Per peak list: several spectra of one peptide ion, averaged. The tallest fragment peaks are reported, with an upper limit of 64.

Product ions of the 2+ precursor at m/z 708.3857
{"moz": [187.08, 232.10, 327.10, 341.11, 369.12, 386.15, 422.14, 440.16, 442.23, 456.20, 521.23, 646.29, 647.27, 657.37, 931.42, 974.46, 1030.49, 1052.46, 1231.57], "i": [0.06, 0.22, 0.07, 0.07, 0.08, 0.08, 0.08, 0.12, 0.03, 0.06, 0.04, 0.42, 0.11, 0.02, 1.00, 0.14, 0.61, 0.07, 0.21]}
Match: GQSLVVWAITEGR
Estimated confidence: good
Molecular formula: C63H102N18O19
Monoisotopic mass: 1414.7569 Da
Cleavages seen: 4 of 12
Order taken from the database: G1-L4, V6-W7, A8-E11, G12-R13
Marked peaks: 232.10 is y2; 646.29 is y6; 931.42 is y8; 1030.49 is y9; 386.15 is b4; 369.12 is b4-17; 647.27 is y6 isotope

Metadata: The analysed material came from Zea mays. The data were collected using HCD fragmentation. Fragments were measured at unit resolution, so match them within 0.5 m/z.